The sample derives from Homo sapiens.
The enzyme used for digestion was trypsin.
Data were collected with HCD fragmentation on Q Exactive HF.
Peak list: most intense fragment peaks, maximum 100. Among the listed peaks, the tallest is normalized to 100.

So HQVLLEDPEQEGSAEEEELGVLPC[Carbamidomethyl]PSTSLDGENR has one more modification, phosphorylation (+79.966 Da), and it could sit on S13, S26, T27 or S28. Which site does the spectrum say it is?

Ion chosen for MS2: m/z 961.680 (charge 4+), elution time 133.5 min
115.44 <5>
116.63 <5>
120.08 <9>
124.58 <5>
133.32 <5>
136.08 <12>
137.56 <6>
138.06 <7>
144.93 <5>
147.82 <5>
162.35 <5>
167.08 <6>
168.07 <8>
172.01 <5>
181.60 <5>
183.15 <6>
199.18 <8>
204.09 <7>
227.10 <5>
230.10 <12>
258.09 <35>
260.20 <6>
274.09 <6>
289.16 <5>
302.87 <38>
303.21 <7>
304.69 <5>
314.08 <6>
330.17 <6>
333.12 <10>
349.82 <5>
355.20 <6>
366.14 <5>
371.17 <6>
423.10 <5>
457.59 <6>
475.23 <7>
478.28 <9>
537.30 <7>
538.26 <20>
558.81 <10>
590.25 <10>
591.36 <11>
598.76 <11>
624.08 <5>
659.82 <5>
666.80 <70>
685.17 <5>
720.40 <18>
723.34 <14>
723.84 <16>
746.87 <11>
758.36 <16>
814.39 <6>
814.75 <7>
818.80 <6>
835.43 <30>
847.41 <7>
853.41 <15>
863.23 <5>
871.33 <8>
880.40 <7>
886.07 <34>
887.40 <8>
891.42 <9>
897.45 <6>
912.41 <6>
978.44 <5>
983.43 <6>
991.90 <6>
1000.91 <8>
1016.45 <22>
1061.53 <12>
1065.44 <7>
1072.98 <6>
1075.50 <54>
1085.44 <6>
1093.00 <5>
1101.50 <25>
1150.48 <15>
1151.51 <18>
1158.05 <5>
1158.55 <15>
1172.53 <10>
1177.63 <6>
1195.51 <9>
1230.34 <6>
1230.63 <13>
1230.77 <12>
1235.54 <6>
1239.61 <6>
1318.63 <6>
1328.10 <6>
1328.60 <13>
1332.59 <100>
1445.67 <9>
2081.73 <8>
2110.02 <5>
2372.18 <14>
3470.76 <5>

Answer: S13 (HQVLLEDPEQEGS[Phospho]AEEEELGVLPC[Carbamidomethyl]PSTSLDGENR). Evidence: y12²⁺ at 666.80, y10 at 1075.50 and y12 at 1332.59. Fits S13. Does not fit S26. With the modification on S13 there is a fit to y12²⁺ at 666.80, y10 at 1075.50 and y12 at 1332.59; with it on T27 there is not. ion(s): y12²⁺ at 666.80, y10 at 1075.50 and y12 at 1332.59 | fits: S13 | does not fit: S28.

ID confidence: 99%
Peak assignments: internal-PE 227.10; internal-PC[Carbamidomethyl]-CO 230.10; internal-PC[Carbamidomethyl] 258.09; y2 289.16; internal-LPC[Carbamidomethyl] 371.17; y4 475.23; b4 478.28; y10²⁺ 538.26; y5 590.25; b5 591.36; b11²⁺ 659.82; y12²⁺ 666.80; b6 720.40; y13²⁺ 723.34; y13²⁺ isotope 723.84; b14-H3PO4²⁺ 758.36; b7 835.43; b16-H3PO4²⁺ 887.40; y8 891.42; y9 978.44; b17-H2O²⁺ 991.90; b17²⁺ 1000.91; b18-H3PO4²⁺ 1016.45; b9 1061.53; b18²⁺ 1065.44; b19-H3PO4²⁺ 1072.98; y10 1075.50; b20-H3PO4²⁺ 1101.50; b20²⁺ 1150.48; y11 1235.54; b11 1318.63; y12 1332.59; y13 1445.67